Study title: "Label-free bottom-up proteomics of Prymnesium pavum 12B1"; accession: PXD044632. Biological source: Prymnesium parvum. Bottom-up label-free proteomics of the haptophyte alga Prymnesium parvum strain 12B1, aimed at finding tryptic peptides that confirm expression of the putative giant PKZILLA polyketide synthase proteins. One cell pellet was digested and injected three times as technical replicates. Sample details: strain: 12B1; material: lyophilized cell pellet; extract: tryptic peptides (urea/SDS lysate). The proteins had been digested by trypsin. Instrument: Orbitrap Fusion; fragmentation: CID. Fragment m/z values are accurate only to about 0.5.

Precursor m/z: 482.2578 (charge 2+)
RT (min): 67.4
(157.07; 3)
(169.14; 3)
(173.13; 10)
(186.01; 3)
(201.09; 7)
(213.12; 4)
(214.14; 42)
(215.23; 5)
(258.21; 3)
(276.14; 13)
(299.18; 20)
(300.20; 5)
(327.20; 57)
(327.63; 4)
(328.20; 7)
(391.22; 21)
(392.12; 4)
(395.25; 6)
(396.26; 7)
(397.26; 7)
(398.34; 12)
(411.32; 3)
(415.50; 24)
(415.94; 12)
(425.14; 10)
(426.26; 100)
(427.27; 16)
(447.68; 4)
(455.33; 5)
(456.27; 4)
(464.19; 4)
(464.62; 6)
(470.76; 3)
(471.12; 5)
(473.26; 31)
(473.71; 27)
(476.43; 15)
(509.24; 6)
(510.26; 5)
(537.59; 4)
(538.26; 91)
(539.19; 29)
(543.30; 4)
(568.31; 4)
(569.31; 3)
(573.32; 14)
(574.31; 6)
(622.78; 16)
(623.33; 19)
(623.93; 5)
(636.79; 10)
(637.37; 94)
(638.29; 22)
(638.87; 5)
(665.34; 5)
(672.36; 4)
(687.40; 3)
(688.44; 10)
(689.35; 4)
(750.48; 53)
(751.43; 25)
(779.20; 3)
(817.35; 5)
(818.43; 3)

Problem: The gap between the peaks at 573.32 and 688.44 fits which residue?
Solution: The difference is 115.12, which corresponds to aspartate (D), residue mass 115.03.

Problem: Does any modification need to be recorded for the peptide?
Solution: No, nothing to report.

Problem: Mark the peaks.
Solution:
b3	214.14
y2-H2O	258.21
y2	276.14
a4	299.18
b4	327.20
y3	391.22
y3 iso1	392.12
a5	398.34
b5	426.26
b5 iso1	427.27
precursor-H2O 2+	473.26
y4	538.26
y4 iso1	539.19
b6	573.32
b6 iso1	574.31
y5	637.37
y5 iso1	638.29
b7	688.44
b7 iso1	689.35
y6	750.48
y6 iso1	751.43
b8	817.35
b8 iso1	818.43

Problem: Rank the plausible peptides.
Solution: GGVLVFDEK - 99%

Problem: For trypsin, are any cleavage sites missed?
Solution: No missed cleavages.